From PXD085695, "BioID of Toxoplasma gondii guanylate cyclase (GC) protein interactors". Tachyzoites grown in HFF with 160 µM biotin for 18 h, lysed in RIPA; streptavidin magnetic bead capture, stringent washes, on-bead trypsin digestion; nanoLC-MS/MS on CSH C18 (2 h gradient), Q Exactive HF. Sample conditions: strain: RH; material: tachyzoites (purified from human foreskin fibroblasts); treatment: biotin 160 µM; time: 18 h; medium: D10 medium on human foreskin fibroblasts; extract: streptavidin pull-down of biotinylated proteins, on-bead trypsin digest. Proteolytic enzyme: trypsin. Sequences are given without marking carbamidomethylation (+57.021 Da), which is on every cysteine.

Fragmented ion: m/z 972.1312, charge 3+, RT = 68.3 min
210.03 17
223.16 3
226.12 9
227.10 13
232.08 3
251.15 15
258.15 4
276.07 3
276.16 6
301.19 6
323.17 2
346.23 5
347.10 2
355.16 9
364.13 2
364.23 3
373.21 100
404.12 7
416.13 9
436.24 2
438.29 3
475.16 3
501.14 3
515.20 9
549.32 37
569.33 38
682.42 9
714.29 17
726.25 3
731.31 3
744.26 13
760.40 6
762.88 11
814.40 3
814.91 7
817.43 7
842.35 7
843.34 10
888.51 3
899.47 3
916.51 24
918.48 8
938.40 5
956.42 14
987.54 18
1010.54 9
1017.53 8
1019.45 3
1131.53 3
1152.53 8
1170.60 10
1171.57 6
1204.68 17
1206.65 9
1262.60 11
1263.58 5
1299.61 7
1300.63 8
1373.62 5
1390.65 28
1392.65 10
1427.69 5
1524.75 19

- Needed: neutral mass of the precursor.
  2913.372 Da [(m/z − 1.00728) × 3].

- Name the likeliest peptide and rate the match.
  HLLGQPNGVACDQPGAECGGDVLPVPEK
Match probability: 99%

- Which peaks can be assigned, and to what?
  223.16 a(2), 226.12 int(QP), 227.10 int(PE), 232.08 int(AC), 251.15 b(2), 258.15 y(2)-H2O, 276.07 int(CD), 276.16 y(2), 346.23 b(3)-H2O, 347.10 int(ACD), 355.16 int(PGAE), 364.23 b(3), 373.21 y(3), 404.12 int(CDQ), 475.16 int(ACDQ), 549.32 b(5), 569.33 y(5), 682.42 y(6), 760.40 b(7), 762.88 y(15)++, 817.43 b(8), 888.51 a(9), 899.47 b(9)-NH3, 916.51 b(9), 987.54 b(10), 1010.54 y(10), 1170.60 y(11), 1262.60 b(12), 1299.61 y(12), 1300.63 y(12) 13C, 1373.62 b(13)-NH3, 1390.65 b(13), 1427.69 y(14), 1524.75 y(15)

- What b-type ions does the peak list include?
  b2, b3, b5, b7, b8, b9, b10, b12 and b13.

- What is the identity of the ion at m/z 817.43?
  The ion at m/z 817.43 is b(8), corresponding to the first 8 residues (HLLGQPNG), charge 1+.

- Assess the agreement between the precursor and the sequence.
  Using the theoretical m/z of 972.1323, one obtains an error of -1.1 ppm.

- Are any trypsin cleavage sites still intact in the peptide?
  Zero.